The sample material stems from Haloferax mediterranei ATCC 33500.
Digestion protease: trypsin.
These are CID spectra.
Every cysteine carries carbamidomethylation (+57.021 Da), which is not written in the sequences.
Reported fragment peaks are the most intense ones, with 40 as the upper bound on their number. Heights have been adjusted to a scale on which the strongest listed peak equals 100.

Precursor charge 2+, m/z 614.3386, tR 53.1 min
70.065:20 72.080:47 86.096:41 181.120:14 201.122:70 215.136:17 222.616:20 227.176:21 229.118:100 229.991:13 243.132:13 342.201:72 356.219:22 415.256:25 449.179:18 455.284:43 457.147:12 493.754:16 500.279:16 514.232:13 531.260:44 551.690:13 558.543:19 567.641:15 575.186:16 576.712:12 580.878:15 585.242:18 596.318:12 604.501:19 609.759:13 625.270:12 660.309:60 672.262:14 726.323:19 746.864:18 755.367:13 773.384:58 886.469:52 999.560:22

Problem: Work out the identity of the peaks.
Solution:
- 229.118: b2
- 342.201: b3
- 201.122: a2
- 660.309: y6
- 773.384: y7
- 886.469: y8
- 72.080: V immonium
- 531.260: y5
- 455.284: b4
- 86.096: L/I immonium
- 356.219: int ELL
- 999.560: y9
- 227.176: int LL
- 215.136: int EL-CO
- 500.279: y9^2
- 243.132: int EL
- 514.232: y5-NH3

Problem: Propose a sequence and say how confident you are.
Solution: VELLLEQNGGR [secure]

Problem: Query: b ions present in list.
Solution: b2, b3 and b4.

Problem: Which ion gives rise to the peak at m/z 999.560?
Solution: Peak at m/z 999.560, assigned y9: the last 9 residues (LLLEQNGGR), charge 1+.

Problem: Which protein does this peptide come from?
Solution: HTH iclR-type domain-containing protein (HFX_0292, I3R1C1), residues 319 to 329.